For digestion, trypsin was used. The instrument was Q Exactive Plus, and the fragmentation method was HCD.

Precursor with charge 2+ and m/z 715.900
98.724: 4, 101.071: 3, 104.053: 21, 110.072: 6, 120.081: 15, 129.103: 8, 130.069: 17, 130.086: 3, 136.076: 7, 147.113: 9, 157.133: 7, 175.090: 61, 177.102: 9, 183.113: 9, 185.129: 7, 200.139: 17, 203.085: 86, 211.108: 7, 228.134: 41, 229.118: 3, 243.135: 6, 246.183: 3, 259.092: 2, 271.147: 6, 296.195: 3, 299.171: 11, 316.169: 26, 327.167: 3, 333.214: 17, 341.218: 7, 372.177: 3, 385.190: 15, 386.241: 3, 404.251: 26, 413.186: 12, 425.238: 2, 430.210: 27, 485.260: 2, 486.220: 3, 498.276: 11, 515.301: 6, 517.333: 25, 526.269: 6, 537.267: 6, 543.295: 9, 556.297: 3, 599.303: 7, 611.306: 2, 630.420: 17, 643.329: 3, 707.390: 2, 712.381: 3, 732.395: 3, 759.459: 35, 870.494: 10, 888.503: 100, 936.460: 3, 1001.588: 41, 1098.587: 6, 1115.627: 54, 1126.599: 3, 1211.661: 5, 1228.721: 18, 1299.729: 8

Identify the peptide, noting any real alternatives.
MALNIEEIIASVK, probability 0.99

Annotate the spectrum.
147.113 = y1, 246.183 = y2, 333.214 = y3, 404.251 = y4, 517.333 = y5, 630.420 = y6, 759.459 = y7, 888.503 = y8, 1001.588 = y9, 1115.627 = y10, 1228.721 = y11, 203.085 = b2, 316.169 = b3, 430.210 = b4, 543.295 = b5, 1098.587 = b10, 129.103 = y1-H2O, 130.086 = y1-NH3, 386.241 = y4-H2O, 870.494 = y8-H2O, 413.186 = b4-NH3, 526.269 = b5-NH3, 175.090 = a2, 515.301 = a5, 707.390 = p-NH3++, 157.133 = internal AL-CO, 185.129 = internal AL, 200.139 = internal LN-CO, 228.134 = internal LN, 243.135 = internal IE, 259.092 = internal EE, 299.171 = internal ALN, 341.218 = internal LNI, 372.177 = internal IEE, 485.260 = internal IEEI, 486.220 = internal NIEE, 104.053 = immonium M

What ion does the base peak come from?
The peak at m/z 888.503 comes from y8, that is, the last 8 residues (EEIIASVK), charge 1+.

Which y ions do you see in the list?
y1, y2, y3, y4, y5, y6, y7, y8, y9, y10 and y11.